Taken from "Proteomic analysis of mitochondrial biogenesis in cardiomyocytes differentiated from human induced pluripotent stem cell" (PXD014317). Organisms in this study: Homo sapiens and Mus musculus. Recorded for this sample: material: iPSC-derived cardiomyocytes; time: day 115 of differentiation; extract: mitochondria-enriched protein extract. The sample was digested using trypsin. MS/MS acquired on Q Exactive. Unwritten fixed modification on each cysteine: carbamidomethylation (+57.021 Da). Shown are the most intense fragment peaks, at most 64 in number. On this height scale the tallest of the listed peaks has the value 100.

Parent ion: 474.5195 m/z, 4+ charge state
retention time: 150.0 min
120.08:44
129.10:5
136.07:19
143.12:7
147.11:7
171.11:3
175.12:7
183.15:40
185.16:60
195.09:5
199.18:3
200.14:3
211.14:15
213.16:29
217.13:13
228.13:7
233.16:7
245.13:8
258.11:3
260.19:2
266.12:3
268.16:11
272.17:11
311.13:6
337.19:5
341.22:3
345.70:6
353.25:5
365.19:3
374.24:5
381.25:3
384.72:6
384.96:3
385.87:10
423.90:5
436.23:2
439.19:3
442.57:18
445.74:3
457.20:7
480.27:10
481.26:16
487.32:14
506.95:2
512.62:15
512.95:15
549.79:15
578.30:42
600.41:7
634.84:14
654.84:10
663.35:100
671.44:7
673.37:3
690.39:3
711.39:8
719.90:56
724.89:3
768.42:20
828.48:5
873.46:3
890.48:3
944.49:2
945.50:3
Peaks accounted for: y1 at 175.12 | y2 at 272.17 | y5 at 690.39 | y5²⁺ at 345.70 | y7 at 890.48 | y7²⁺ at 445.74 | y8²⁺ at 481.26 | y9²⁺ at 549.79 | y10²⁺ at 578.30 | y10³⁺ at 385.87 | y11²⁺ at 634.84 | y12²⁺ at 663.35 | y12³⁺ at 442.57 | y13²⁺ at 719.90 | y13³⁺ at 480.27 | y14²⁺ at 768.42 | y14³⁺ at 512.62 | y14⁴⁺ at 384.72 | b2 at 213.16 | y5-NH3 at 673.37 | y5-NH3²⁺ at 337.19 | y8-NH3 at 944.49 | y12-NH3²⁺ at 654.84 | a2 at 185.16 | LG-CO internal at 143.12 | LG internal at 171.11 | PL-CO internal at 183.15 | GH internal at 195.09 | PL internal at 211.14 | FP-CO internal at 217.13 | GLG internal at 228.13 | FP internal at 245.13 | GHA internal at 266.12 | PLG internal at 268.16 | LGLG internal at 341.22 | GLGH internal at 365.19 | PLGL internal at 381.25 | F immonium at 120.08 | Y immonium at 136.07 | y14⁴⁺ isotope at 384.96 | y14³⁺ isotope at 512.95 | y8-NH3 isotope at 945.50
Call: VLFPLGLGHAAEYVRPR
Conf.: 0.99
Alternatives: none
Modified residues: none
Chemical formula: C89H139N25O21
Calculated monoisotopic mass: 1894.0577 Da
Precursor error: -4.7 ppm
Cleavages seen: 12 of 16
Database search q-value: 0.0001
Protein match: Ubiquinone biosynthesis monooxygenase COQ6, mitochondrial (COQ6, Q9Y2Z9)
Residues: 344-360
Species: Homo sapiens
Measured neutral mass: 1894.049 Da